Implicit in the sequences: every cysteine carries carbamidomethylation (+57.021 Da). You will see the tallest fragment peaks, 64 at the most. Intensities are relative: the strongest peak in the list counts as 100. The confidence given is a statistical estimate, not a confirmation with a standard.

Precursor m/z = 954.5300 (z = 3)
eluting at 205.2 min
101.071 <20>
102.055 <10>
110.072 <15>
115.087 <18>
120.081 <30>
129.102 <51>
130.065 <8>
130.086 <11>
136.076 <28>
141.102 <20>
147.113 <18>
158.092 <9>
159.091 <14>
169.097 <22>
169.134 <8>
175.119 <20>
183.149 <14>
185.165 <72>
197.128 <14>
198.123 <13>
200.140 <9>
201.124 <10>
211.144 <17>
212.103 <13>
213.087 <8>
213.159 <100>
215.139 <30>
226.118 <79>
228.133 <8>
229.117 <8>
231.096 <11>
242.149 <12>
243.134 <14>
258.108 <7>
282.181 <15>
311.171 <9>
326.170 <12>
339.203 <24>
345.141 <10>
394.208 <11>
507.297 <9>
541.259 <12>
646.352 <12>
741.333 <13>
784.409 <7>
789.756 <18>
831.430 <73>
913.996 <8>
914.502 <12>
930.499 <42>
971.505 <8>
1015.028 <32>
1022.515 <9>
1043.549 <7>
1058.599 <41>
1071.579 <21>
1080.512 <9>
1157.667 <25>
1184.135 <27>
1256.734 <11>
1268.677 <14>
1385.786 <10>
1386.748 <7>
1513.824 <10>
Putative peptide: LVLPAPQISDAELQEVVKVGQASEIAR isolated at M+1
Est. probability: 0.90
Modified residues: none | Elemental formula: C126H214N34O41 | Calculated monoisotopic mass: 2859.5706 Da | Protein match: Cell division cycle 5-like protein (CDC5L, Q99459) | Measured neutral mass: 2860.568 Da (M+1 peak)
Identified fragments: {"b2": 213.159, "internal PQ": 226.118, "y8": 831.430, "a2": 185.165, "y9": 930.499, "y10": 1058.599, "y19^2": 1015.028, "internal EL-28": 215.139, "y22^2": 1184.135, "y11": 1157.667, "internal PQI": 339.203, "internal PA": 169.097, "y20^2": 1071.579, "internal PA-28": 141.102, "y1": 175.119, "Imm-Q": 101.071, "internal LP": 211.144, "internal LPA": 282.181, "internal EL": 243.134, "internal LP-28": 183.149, "internal PQ-28": 198.123, "internal PQISD": 541.259, "y17^2 M+1": 914.502, "y6": 646.352, "internal QI": 242.149, "internal PAPQ": 394.208, "y12": 1256.734, "Imm-E": 102.055, "internal IS": 201.124, "y14": 1513.824, "y13": 1385.786, "y1-17": 158.092, "y18^2": 971.505, "internal EV": 229.117, "y17^2": 913.996, "internal QE": 258.108}

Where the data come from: The sample was taken from Homo sapiens. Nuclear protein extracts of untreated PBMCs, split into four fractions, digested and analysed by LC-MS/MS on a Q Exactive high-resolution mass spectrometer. Digestion protease: trypsin. Spectra were acquired by HCD fragmentation.